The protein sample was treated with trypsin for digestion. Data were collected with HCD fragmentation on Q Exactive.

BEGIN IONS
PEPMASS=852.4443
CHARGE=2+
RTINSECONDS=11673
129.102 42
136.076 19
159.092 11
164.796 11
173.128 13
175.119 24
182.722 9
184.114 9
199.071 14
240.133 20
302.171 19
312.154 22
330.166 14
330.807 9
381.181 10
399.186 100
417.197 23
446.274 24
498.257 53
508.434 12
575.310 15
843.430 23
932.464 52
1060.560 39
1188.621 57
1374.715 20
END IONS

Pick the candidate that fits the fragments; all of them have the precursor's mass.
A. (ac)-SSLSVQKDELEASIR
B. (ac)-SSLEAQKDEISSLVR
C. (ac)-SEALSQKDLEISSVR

A, sequence (ac)-SSLSVQKDELEASIR. Match counts for b and y ions: 9 for A, 3 for B and 1 for C.

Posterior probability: 99%
Peak identities: b4-H2O at 399.186 | y10 at 1188.621 | b5-H2O at 498.257 | y8 at 932.464 | y9 at 1060.560 | y1 at 175.119 | y4 at 446.274 | prec-H2O++ at 843.430 | b4 at 417.197 | b3-H2O at 312.154 | y12 at 1374.715 | a3 at 302.171 | y5 at 575.310 | b3 at 330.166 | b2-H2O at 199.071